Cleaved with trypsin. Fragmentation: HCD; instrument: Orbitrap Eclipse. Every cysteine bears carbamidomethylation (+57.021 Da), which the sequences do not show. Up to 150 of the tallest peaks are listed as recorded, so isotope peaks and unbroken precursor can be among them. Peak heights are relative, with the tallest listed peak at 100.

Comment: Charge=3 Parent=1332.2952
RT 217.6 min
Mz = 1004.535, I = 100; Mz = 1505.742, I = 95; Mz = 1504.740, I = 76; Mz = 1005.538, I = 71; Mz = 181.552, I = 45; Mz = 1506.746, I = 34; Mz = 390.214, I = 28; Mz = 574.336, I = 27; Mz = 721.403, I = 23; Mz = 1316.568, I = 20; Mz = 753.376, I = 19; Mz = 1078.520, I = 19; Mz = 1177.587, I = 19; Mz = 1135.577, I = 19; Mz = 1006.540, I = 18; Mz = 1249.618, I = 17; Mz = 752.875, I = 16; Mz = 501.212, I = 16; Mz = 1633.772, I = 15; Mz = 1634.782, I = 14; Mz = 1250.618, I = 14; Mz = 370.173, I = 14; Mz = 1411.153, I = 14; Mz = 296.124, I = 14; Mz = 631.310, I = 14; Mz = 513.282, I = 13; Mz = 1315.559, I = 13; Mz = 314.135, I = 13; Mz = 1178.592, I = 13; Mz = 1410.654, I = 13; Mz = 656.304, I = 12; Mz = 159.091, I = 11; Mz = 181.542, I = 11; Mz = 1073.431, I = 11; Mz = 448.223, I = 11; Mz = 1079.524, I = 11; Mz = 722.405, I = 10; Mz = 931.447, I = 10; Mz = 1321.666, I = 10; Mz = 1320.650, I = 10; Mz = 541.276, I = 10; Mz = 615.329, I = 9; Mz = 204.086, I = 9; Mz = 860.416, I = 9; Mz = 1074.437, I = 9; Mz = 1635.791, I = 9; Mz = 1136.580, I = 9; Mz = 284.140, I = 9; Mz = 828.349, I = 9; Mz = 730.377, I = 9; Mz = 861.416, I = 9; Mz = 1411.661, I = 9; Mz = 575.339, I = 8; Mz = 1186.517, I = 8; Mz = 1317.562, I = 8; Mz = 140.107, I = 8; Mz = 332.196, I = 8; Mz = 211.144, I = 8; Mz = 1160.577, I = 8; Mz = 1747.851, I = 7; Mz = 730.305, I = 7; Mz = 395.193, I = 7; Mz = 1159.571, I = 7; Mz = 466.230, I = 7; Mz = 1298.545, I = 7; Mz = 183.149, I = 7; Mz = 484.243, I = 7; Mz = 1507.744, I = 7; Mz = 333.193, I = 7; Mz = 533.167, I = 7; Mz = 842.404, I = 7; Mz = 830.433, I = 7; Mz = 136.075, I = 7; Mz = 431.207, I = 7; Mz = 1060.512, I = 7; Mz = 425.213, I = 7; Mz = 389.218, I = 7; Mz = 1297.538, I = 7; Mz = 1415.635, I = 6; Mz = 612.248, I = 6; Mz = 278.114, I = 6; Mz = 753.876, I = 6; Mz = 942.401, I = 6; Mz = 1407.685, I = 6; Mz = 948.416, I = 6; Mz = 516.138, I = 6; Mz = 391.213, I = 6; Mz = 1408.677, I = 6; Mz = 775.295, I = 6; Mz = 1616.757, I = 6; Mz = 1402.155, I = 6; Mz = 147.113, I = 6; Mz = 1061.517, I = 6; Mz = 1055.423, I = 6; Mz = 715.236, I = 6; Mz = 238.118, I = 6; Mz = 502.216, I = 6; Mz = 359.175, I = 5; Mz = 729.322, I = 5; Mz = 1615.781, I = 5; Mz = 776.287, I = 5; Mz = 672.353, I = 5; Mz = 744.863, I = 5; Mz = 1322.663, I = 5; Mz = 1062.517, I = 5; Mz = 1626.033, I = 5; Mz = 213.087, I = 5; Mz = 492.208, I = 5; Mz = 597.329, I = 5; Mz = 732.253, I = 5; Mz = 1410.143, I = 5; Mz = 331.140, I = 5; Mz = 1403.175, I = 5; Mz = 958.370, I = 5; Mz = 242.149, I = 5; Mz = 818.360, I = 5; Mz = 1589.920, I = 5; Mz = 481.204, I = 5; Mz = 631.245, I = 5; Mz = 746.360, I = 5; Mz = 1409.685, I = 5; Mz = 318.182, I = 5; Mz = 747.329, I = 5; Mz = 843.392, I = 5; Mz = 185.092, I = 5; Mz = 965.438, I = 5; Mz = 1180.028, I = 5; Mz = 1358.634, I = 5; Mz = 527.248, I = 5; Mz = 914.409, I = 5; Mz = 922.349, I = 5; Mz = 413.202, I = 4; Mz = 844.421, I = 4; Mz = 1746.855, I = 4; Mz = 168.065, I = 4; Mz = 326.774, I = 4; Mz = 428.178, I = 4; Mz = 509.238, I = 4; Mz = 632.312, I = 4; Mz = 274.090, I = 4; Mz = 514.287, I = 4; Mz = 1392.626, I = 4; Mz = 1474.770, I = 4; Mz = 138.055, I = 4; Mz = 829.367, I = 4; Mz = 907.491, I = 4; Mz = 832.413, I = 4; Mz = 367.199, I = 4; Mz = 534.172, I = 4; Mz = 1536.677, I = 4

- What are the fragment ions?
  136.08  Y immonium
147.11  y1
159.09  W immonium
183.15  internal-PI-CO
185.09  internal-PS
211.14  internal-PI
213.09  internal-PD
242.15  internal-K(+56.03)G
278.11  internal-YN
284.14  internal-PW
296.12  internal-PDT-H2O
314.14  internal-PDT
318.18  internal-VAF
331.14  internal-SGW
332.20  internal-FK(+56.03)
333.19  y2
359.18  internal-NML
370.17  internal-PSAN
389.22  internal-FK(+56.03)G
390.21  y3
391.21  y3+i
413.20  internal-PDTV
428.18  internal-NPDT
431.21  internal-PWF
448.22  b4
484.24  internal-PDTVA
501.21  internal-PSANM
502.22  internal-PSANM+i
541.28  internal-PISGW
574.34  y4
575.34  y4+i
615.33  internal-PWFK(+56.03)
631.31  internal-PDTVAF
632.31  internal-PDTVAF+i
672.35  internal-PWFK(+56.03)G
721.40  y5
722.41  y5+i
752.88  y12^2
753.38  y12^2+i
753.88  y12^2+2i
842.40  b8-H2O
843.39  b8-NH3
860.42  b8
861.42  b8+i
907.49  y6
931.45  b9
1004.54  y7
1005.54  y7+i
1006.54  y7+2i
1060.51  b10-H2O
1061.52  b10-H2O+i
1062.52  b10-H2O+2i
1078.52  b10
1079.52  b10+i
1135.58  y8
1136.58  y8+i
1159.57  b11-H2O
1160.58  b11-H2O+i
1177.59  b11
1178.59  b11+i
1249.62  y9
1250.62  y9+i
1320.65  y10
1407.69  y11
1408.68  y11+i
1409.69  y11+2i
1474.77  b14
1504.74  y12
1505.74  y12+i
1506.75  y12+2i
1507.74  y12+3i
1615.78  y13-H2O
1616.76  y13-NH3
1633.77  y13
1634.78  y13+i
1635.79  y13+2i
1746.86  y14
1747.85  y14+i

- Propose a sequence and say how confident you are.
  IGYNPDTVAFVPISGWNGDNMLEPSANMPWFK(+56.03)GWK
Match confidence: fairly confident, 90%
Could also be: none found

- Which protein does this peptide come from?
  Elongation factor 1-alpha 1 (EEF1A1, P68104, Homo sapiens), residues 181 to 215; it is shared, with other genes numbering 1.

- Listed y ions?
  y1, y2, y3, y4, y5, y6, y7, y8, y9, y10, y11, y12, y13 and y14.